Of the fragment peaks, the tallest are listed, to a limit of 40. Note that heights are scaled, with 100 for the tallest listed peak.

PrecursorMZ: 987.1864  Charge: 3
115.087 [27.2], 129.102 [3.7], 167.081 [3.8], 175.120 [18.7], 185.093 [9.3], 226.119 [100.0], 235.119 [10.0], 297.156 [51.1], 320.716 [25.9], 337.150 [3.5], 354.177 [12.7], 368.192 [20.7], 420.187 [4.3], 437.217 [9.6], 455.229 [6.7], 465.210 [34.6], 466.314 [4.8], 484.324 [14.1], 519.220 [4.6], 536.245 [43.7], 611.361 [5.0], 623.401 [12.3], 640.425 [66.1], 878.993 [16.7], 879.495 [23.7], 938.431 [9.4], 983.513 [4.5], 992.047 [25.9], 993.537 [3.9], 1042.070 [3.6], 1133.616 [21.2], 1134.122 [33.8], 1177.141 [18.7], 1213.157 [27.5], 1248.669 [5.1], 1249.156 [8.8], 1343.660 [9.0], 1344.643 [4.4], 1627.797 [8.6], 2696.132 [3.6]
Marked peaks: 175.120: y1 +R | 640.425: y5 | 320.716: y5++ | 611.361: y11++ | 878.993: y16++ | 992.047: y18++ +PE | 1133.616: y21++ +PSV | 1177.141: y22++ +S | 337.150: b3 +(-17.03)-QQP | 465.210: b4 +Q | 536.245: b5 +A | 623.401: y5-NH3 | 519.220: b5-NH3 | 437.217: a4 | 167.081: internal SP-H2O | 185.093: internal SP | 226.119: internal QP | 235.119: internal PH | 297.156: internal PQA | 354.177: internal QPQ | 368.192: internal PQAA | 466.314: internal PLVR | 879.495: y16++ isotope | 1134.122: y21++ isotope
Peptide: (-17.03)-QQPQAASPSVPEPHSLTPVAQADPLVRR
Confidence in the match: 0.90
Formula: C129H207N39O41 | Theoretical neutral mass: 2958.5312 Da | Precursor mass error: +2.1 ppm | Share of listed intensity explained: 80% | Backbone bonds with an ion: 10 of 27 | Source protein: Caprin-1 (CAPRIN1, Q14444) | Protein's organism: Homo sapiens | Measured neutral mass: 2958.537 Da | Stretches of unproven order: Q1-P3, P8-V10, P11-E12, P13-T17, P18-D23, P24-R27

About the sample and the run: The material is from Homo sapiens. Recorded for this sample: material: primary macrophages; treatment: influenza A virus infection (H3N2 Udorn); time: 6 h; extract: phosphopeptide enrichment (iron affinity); method: Q Exactive positive DDA top10 HCD, 110 min gradient. Ions fragmented via HCD.